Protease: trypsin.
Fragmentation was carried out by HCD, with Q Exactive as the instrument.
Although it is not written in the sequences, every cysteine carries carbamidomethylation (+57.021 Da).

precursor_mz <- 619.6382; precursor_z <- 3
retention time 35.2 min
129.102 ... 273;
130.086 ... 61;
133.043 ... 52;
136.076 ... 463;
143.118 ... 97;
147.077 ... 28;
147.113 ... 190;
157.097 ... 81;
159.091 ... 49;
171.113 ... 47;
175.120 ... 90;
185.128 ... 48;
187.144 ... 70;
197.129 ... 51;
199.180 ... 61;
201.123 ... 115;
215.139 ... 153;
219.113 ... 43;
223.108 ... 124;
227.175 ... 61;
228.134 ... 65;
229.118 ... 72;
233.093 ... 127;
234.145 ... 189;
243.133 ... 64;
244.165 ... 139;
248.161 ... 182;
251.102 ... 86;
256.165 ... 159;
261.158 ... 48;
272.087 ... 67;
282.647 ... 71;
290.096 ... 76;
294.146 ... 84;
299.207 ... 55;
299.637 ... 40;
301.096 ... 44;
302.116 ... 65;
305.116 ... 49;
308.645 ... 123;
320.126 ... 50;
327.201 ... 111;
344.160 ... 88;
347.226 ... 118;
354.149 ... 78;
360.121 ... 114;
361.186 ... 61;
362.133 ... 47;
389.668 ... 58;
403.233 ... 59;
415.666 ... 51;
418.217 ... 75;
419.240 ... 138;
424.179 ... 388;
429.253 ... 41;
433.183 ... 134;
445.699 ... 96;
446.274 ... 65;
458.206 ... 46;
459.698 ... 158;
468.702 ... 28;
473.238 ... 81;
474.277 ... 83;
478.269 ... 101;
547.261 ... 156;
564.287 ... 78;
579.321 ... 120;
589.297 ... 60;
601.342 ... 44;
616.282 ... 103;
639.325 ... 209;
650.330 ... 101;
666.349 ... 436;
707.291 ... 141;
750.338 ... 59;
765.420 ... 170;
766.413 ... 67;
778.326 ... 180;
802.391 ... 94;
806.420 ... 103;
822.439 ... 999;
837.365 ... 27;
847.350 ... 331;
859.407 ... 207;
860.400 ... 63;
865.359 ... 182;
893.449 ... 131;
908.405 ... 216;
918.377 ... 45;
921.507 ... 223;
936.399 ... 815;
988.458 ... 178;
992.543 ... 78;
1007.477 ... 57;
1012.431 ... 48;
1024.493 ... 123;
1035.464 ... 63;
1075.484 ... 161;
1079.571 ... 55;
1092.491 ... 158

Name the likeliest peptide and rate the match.
RFNECASAVGVSTMLSK - 99%

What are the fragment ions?
y_1-H2O = 129.10, y_1-NH3 = 130.09, imm. C(cam) = 133.04, internal AV-CO = 143.12, y_1 = 147.11, internal VG = 157.10, internal AV = 171.11, internal LS = 201.12, internal AVG = 228.13, internal TM = 233.09, y_2 = 234.15, internal VGV = 256.17, internal STM-H2O = 302.12, internal STM = 320.13, internal AVGV = 327.20, y_3 = 347.23, b_5++ = 354.15, b_6++ = 389.67, b_3 = 418.22, b_7-H2O++ = 424.18, b_7++ = 433.18, b_8-H2O++ = 459.70, b_8++ = 468.70, y_4 = 478.27, b_4 = 547.26, y_5 = 579.32, y_6 = 666.35, b_5 = 707.29, a_6 = 750.34, y_7 = 765.42, b_6 = 778.33, y_8 = 822.44, a_7 = 837.37, b_7-H2O = 847.35, b_7 = 865.36, a_8 = 908.41, b_8-H2O = 918.38, y_9 = 921.51, b_8 = 936.40, y_10 = 992.54, a_9 = 1007.48, b_9 = 1035.46, y_11 = 1079.57, b_10 = 1092.49

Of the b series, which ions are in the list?
b3, b4, b5, b6, b7, b8, b9 and b10.